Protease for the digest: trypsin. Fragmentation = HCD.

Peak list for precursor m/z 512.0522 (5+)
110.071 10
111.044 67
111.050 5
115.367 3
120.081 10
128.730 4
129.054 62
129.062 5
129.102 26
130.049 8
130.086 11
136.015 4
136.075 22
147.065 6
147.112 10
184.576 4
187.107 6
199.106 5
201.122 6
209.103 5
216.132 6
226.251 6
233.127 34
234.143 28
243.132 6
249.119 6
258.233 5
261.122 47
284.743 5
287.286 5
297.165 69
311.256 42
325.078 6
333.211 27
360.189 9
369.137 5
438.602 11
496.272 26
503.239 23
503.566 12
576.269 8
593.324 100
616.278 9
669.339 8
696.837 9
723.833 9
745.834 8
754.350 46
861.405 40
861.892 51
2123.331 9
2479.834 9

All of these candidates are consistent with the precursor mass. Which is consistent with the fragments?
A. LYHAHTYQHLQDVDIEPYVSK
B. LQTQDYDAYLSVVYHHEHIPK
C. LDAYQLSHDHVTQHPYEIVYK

Final answer: A, LYHAHTYQHLQDVDIEPYVSK. Matched b and y ion counts: 11 for A, 1 for B and 2 for C.

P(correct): 99%
What each peak is: 110.071 is immonium H, 129.102 is y1-H2O, 130.086 is y1-NH3, 136.075 is immonium Y, 147.112 is y1, 187.107 is int. VS, 209.103 is int. HA, 216.132 is y2-H2O, 233.127 is int. PY-CO, 234.143 is y2, 243.132 is int. IE, 261.122 is int. PY, 297.165 is y5 2+, 333.211 is y3, 360.189 is int. PYV, 496.272 is y4, 503.239 is b12 3+, 576.269 is b9 2+, 593.324 is y5, 696.837 is b11 2+, 745.834 is b12-NH3 2+, 754.350 is b12 2+, 861.405 is b14 2+